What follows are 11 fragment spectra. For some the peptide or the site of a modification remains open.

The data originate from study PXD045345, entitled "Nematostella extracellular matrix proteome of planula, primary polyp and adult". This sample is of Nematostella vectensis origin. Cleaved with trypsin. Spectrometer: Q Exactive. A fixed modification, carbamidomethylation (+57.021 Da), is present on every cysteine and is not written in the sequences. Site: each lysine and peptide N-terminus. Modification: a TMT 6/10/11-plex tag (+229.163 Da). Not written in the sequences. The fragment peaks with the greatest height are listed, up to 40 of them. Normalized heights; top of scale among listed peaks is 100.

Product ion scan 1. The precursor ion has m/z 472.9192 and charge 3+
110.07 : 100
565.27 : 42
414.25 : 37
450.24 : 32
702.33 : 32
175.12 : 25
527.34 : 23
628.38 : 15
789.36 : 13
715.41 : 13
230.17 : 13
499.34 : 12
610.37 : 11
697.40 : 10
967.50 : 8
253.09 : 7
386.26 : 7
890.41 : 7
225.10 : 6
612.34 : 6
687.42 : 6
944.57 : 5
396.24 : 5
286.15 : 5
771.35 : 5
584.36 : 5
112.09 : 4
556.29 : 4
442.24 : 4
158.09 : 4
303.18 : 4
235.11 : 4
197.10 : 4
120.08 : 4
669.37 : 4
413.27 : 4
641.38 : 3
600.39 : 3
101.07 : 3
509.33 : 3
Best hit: PSLTSHDFQR
Confidence in the match: 99%
Mods: only the fixed ones
Observed mass: 1415.736 Da
Identified fragments: 101.07 Q immonium | 110.07 H immonium | 112.09 R-NH3 immonium | 120.08 F immonium | 158.09 y1-NH3 | 175.12 y1 | 197.10 internal-SH-CO | 225.10 internal-SH | 230.17 tag ion | 253.09 internal-HD | 286.15 y2-NH3 | 303.18 y2 | 386.26 a2 | 396.24 b2-H2O | 414.25 b2 | 450.24 y3 | 499.34 a3 | 509.33 b3-H2O | 527.34 b3 | 565.27 y4 | 600.39 a4 | 610.37 b4-H2O | 628.38 b4 | 687.42 a5 | 697.40 b5-H2O | 702.33 y5 | 715.41 b5 | 771.35 y6-H2O | 789.36 y6 | 890.41 y7 | 967.50 b7

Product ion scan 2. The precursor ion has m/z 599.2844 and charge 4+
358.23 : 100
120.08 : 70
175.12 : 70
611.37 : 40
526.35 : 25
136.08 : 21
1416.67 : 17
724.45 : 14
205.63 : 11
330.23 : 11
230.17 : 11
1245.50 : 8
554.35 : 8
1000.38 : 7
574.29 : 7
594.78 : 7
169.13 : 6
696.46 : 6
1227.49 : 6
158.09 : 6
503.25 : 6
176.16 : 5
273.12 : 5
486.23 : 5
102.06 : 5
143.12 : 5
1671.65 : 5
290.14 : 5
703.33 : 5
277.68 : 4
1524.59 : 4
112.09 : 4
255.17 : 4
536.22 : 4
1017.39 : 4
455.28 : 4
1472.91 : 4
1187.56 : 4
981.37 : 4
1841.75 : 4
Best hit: QPVGLFYDLDEFEANVDR with a potassium ion in place of a proton (+37.956 Da) (unlocalised)
Confidence in the match: 90%
Observed mass: 2393.108 Da
Identified fragments: 102.06 E immonium | 112.09 R-NH3 immonium | 120.08 F immonium | 136.08 Y immonium | 158.09 y1-NH3 | 175.12 y1 | 230.17 tag ion | 273.12 y2-NH3 | 290.14 y2 | 330.23 a1 | 358.23 b1 | 455.28 b2 | 486.23 y4-NH3 | 503.25 y4 | 526.35 a3 | 554.35 b3 | 574.29 y5 | 594.78 parent-H2O 4+ | 611.37 b4 | 696.46 a5 | 703.33 y6 | 724.45 b5 | 1000.38 y8-NH3 | 1017.39 y8 | 1227.49 y10-H2O | 1245.50 y10

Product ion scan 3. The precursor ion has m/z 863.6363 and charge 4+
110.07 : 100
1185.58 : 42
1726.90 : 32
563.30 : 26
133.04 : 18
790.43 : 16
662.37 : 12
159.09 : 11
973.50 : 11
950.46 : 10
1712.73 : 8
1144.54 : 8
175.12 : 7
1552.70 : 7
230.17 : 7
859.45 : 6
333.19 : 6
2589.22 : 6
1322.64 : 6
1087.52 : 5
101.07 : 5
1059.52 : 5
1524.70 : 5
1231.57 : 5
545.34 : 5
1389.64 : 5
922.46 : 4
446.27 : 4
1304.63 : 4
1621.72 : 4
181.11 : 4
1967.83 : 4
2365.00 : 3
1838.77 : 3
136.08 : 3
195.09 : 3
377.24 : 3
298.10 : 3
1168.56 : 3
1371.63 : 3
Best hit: FADVQCHGSTGYCWCAHPDNGQEVLGTR
Confidence in the match: 75%
Also possible: anything else (confidence 25%)
Observed mass: 3450.516 Da
Identified fragments: 101.07 Q immonium | 110.07 H immonium | 133.04 C(cam) immonium | 136.08 Y immonium | 159.09 W immonium | 175.12 y1 | 195.09 internal-HG | 230.17 tag ion | 298.10 internal-CH | 333.19 y3 | 377.24 b1 | 446.27 y4 | 545.34 y5 | 563.30 b3 | 662.37 b4 | 790.43 b5 | 859.45 y8 | 922.46 a6 | 950.46 b6 | 973.50 y9 | 1059.52 a7 | 1087.52 b7 | 1144.54 b8 | 1168.56 y11-NH3 | 1185.58 y11 | 1231.57 b9 | 1304.63 y12-H2O | 1322.64 y12 | 1371.63 b11-H2O | 1389.64 b11 | 1524.70 a12 | 1552.70 b12 | 1712.73 b13 | 2365.00 y21

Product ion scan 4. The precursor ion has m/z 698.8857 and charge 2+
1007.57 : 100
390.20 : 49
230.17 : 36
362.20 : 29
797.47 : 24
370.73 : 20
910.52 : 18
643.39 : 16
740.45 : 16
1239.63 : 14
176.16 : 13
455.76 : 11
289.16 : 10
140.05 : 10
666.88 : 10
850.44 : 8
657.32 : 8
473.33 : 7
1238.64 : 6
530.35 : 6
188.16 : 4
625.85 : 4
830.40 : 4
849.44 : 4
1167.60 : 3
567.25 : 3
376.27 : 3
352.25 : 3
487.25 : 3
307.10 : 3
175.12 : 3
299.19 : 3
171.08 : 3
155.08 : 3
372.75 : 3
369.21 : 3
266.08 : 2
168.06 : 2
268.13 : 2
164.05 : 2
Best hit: CPP[Oxidation]GPP[Oxidation]GPK
Confidence in the match: 75%
Also possible: anything else (confidence 25%)
Observed mass: 1395.757 Da
Identified fragments: 155.08 internal-GP | 171.08 internal-P[Oxidation]G | 230.17 tag ion | 268.13 internal-PP[Oxidation]G | 362.20 a1 | 370.73 y5 2+ | 376.27 y1 | 390.20 b1 | 455.76 y7 2+ | 473.33 y2 | 487.25 b2 | 530.35 y3 | 643.39 y4 | 657.32 b4 | 740.45 y5 | 797.47 y6 | 910.52 y7 | 1007.57 y8

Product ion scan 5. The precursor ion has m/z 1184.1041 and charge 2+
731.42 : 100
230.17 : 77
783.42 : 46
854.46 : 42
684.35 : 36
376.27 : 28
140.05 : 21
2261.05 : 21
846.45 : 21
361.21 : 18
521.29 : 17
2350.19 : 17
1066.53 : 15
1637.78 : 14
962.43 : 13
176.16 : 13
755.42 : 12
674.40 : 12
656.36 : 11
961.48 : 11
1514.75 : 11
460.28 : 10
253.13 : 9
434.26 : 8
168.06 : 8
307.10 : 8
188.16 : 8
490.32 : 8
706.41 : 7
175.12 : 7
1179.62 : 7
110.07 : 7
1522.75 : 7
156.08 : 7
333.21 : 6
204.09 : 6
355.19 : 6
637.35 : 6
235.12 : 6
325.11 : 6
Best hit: MVGSQDDVLQEASAGCLK as its M+1 isotope
Confidence in the match: 70%
Also possible: MVGSQDDVLQ[Deamidated]EASAGCLK (confidence 10%); anything else (confidence 20%)
Deamidation and a 13C precursor both add about 1 Da.
Observed mass: 2366.194 Da (M+1 peak)
Identified fragments for the first candidate: 230.17 tag ion | 333.21 a1 | 361.21 b1 | 376.27 y1 | 460.28 b2 | 706.41 y4 | 962.43 b7

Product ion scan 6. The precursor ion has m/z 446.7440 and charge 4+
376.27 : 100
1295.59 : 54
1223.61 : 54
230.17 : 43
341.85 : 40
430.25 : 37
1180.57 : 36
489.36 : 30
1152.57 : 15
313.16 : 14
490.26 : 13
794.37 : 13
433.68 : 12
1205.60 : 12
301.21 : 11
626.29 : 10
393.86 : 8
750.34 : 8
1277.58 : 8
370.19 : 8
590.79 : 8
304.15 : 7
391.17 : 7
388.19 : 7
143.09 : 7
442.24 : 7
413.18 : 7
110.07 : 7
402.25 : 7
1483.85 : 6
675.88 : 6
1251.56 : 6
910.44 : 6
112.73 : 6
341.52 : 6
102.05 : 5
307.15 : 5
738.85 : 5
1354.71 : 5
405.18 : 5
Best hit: AETQQIIEDLK with a calcium ion in place of two protons (+37.947 Da); the site is not settled
Confidence in the match: 90%
Observed mass: 1782.947 Da
Identified fragments: 102.05 E immonium | 230.17 tag ion | 301.21 b1 | 376.27 y1 | 402.25 a2 | 430.25 b2 | 442.24 parent-H2O 4+ | 489.36 y2 | 1152.57 a8 | 1180.57 b8 | 1277.58 b9-H2O | 1295.59 b9 | 1354.71 y9

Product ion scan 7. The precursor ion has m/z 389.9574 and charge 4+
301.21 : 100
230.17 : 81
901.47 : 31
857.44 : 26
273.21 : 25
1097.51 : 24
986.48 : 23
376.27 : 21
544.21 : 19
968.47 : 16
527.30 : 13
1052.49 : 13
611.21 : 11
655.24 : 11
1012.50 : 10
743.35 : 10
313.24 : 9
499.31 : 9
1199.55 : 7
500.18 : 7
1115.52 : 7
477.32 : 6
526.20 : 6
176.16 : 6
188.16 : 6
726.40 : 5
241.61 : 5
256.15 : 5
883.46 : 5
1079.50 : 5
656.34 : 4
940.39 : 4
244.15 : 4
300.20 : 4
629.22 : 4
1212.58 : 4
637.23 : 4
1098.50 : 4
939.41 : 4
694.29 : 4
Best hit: APEEMAALTK and a calcium ion in place of two protons (+37.947 Da), position not fixed by the fragments
Confidence in the match: 90%
Observed mass: 1555.800 Da
Identified fragments: 230.17 tag ion | 273.21 a1 | 301.21 b1 | 376.27 y1 | 477.32 y2 | 499.31 a3 | 527.30 b3 | 694.29 b4 | 1012.50 y7-H2O

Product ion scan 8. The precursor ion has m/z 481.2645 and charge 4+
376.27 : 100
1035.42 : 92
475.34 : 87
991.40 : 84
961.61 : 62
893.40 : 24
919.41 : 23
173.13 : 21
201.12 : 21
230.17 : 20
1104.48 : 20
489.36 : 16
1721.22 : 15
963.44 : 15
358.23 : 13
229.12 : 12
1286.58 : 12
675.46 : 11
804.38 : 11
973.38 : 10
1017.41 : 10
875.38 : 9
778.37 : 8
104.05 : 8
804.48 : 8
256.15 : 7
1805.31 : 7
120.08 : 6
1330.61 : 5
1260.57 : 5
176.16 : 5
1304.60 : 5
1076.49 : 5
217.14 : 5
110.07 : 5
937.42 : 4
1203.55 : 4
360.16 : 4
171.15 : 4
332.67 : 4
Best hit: QPPTNDDLVTVVK with a potassium ion in place of a proton (+37.956 Da); the site is not settled
Confidence in the match: 40%
Also possible: anything else (confidence 60%)
Observed mass: 1921.029 Da
Identified fragments: 173.13 internal-VT-CO | 201.12 internal-VT | 229.12 internal-DL | 230.17 tag ion | 358.23 b1 | 376.27 y1 | 475.34 y2 | 675.46 y4 | 1017.41 b7-H2O | 1035.42 b7 | 1330.61 b10-H2O

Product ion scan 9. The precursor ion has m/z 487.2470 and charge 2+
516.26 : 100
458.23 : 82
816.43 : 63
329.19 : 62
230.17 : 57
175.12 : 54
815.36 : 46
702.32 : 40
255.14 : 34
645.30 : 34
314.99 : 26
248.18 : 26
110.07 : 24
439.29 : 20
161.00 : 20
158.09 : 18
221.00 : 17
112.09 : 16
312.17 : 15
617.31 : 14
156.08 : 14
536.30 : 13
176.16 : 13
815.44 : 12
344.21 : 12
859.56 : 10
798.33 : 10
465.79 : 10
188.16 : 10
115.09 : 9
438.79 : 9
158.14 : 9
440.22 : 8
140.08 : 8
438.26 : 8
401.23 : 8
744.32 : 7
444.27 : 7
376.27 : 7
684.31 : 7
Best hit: NGDQ[Deamidated]GPR
Confidence in the match: 99%
Mods: deamidation on Q4
Observed mass: 972.479 Da
Identified fragments: 112.09 R-NH3 immonium | 158.09 y1-NH3 | 175.12 y1 | 230.17 tag ion | 255.14 y2-NH3 | 312.17 y3-NH3 | 329.19 y3 | 344.21 b1 | 401.23 b2 | 440.22 y4-H2O | 458.23 y4 | 516.26 b3 | 617.31 a4 | 645.30 b4 | 684.31 b5-H2O | 702.32 b5

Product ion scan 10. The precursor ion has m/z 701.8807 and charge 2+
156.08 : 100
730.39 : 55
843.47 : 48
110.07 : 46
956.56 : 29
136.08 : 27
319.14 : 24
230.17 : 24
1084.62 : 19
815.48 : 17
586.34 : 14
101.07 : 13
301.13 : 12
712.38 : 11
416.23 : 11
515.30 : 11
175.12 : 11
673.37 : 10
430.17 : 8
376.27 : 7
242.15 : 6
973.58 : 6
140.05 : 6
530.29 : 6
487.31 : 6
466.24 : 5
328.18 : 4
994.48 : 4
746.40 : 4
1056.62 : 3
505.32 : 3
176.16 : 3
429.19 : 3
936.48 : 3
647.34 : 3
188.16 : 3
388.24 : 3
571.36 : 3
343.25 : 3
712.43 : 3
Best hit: GEVASGILQYH
Confidence in the match: 99%
Mods: only the fixed ones
Observed mass: 1401.747 Da
Identified fragments: 101.07 Q immonium | 110.07 H immonium | 136.08 Y immonium | 156.08 y1 | 230.17 tag ion | 242.15 internal-LQ | 301.13 y2-H2O | 319.14 y2 | 388.24 a2 | 416.23 b2 | 429.19 y3-H2O | 430.17 y3-NH3 | 487.31 a3 | 515.30 b3 | 586.34 b4 | 673.37 b5 | 712.38 b6-H2O | 730.39 b6 | 815.48 a7 | 843.47 b7 | 956.56 b8 | 1056.62 a9 | 1084.62 b9

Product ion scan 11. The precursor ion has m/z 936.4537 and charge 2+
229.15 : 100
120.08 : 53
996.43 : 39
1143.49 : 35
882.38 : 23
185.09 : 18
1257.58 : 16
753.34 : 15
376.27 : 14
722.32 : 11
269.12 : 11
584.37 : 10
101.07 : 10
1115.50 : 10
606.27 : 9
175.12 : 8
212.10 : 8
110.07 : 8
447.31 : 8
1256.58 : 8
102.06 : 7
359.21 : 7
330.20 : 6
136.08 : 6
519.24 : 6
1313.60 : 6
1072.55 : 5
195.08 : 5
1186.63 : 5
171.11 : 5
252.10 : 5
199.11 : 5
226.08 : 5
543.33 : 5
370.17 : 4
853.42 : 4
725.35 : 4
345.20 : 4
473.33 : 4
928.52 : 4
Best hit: ECSFENFLGQTTPL
Confidence in the match: 99%
Mods: only the fixed ones
Observed mass: 1870.893 Da
Identified fragments: 101.07 Q immonium | 102.06 E immonium | 120.08 F immonium | 171.11 internal-LG | 199.11 internal-TP | 229.15 y2 | 330.20 y3 | 359.21 b1 | 519.24 b2 | 606.27 b3 | 725.35 a4 | 753.34 b4 | 882.38 b5 | 996.43 b6 | 1115.50 a7 | 1143.49 b7 | 1256.58 b8 | 1313.60 b9